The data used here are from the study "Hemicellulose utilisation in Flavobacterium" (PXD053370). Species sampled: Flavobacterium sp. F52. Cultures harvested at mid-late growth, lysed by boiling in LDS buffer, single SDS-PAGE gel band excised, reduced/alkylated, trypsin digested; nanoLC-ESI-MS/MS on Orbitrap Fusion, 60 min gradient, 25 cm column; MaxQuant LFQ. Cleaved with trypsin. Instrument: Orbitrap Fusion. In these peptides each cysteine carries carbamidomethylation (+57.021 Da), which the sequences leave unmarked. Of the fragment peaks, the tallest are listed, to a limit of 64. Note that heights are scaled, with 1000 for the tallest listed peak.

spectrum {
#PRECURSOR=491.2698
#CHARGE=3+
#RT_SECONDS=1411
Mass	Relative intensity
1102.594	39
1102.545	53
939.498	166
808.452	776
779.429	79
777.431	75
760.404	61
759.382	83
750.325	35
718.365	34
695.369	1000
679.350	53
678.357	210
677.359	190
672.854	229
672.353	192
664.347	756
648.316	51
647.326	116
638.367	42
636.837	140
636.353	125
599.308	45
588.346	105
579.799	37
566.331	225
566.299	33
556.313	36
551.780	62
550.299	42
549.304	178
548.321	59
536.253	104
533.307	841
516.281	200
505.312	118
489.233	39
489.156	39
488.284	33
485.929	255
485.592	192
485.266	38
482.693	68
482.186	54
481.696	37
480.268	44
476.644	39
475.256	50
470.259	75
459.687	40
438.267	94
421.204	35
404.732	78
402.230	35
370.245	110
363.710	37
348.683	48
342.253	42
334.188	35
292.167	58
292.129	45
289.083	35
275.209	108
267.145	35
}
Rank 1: KAGLYMIEQYKK (confidence 0.99)
Modifications: none
Elemental formula: C68H110N16O18S
Explained intensity: 82%
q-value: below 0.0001
Labelled peaks: 275.209: y2, 438.267: y3, 566.331: y4, 695.369: y5, 808.452: y6, 404.732: y6^2, 939.498: y7, 470.259: y7^2, 1102.545: y8, 551.780: y8^2, 636.837: y10^2, 672.353: y11^2, 370.245: b4, 533.307: b5, 664.347: b6, 777.431: b7, 599.308: b10^2, 548.321: y4-H2O, 549.304: y4-NH3, 677.359: y5-H2O, 678.357: y5-NH3, 516.281: b5-NH3, 647.326: b6-NH3, 760.404: b7-NH3, 505.312: a5, 636.353: a6, 485.266: prec-H2O^3, 485.592: prec-NH3^3, 292.129: internal QY, 292.167: internal YK, 485.929: prec-NH3^3 M+1, 672.854: y11^2 M+1